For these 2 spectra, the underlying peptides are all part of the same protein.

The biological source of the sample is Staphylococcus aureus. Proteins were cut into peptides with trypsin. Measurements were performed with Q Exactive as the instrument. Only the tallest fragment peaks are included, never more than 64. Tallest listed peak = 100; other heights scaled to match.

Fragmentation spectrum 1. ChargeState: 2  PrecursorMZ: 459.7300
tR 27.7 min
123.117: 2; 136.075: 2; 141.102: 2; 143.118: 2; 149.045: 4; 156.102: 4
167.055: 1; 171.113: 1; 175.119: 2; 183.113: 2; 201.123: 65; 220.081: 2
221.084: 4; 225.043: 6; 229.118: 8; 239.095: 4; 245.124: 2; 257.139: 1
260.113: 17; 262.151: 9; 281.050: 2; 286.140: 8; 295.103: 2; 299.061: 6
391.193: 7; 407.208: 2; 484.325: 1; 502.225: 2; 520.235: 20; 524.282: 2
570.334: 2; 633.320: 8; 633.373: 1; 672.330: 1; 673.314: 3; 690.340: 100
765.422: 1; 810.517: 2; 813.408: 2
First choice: DIGLEESR
Posterior probability: 0.99
Runners-up: n/a
Identified fragments:
- internal IG-28, 143.12
- internal IG, 171.11
- y_1, 175.12
- a_2, 201.12
- b_2, 229.12
- y_2-17, 245.12
- y_2, 262.15
- b_3, 286.14
- y_3, 391.19
- y_4-18, 502.23
- y_4, 520.24
- y_5, 633.32
- y_6-18, 672.33
- y_6-17, 673.31
- y_6, 690.34

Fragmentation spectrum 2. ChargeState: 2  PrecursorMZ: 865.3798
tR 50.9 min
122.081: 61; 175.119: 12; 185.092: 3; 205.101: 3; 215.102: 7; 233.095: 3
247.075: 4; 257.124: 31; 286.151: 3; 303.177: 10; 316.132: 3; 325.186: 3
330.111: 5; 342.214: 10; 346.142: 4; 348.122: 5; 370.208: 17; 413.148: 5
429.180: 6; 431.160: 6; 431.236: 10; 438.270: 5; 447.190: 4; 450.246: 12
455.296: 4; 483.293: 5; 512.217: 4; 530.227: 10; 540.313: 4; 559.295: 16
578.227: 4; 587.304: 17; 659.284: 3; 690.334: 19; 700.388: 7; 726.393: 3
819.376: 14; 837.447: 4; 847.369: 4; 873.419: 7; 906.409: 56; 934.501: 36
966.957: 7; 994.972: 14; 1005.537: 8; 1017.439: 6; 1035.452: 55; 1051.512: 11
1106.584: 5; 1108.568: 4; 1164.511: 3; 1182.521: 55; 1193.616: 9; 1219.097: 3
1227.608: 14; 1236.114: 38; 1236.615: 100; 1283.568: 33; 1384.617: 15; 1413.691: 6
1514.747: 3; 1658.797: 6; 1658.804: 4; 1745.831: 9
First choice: VDMTTFESEMQQQR
Posterior probability: 0.99
Runners-up: n/a
Identified fragments:
- y_1, 175.12
- b_2, 215.10
- y_2-17, 286.15
- y_2, 303.18
- internal DMT-18, 330.11
- b_3, 346.14
- internal DMT, 348.12
- b_4-18, 429.18
- y_3, 431.24
- b_4, 447.19
- b_5-18, 530.23
- y_4, 559.30
- y_5, 690.33
- y_6, 819.38
- y_7, 906.41
- y_8-18, 1017.44
- y_8, 1035.45
- y_9-18, 1164.51
- y_9, 1182.52
- y_10, 1283.57
- y_11, 1384.62

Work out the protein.
Alanine--tRNA ligase (alaS, P67010).

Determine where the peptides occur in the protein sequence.
DIGLEESR (143-150), VDMTTFESEMQQQR (416-429).

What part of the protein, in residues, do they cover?
In residues: 22 of 876, or 3%.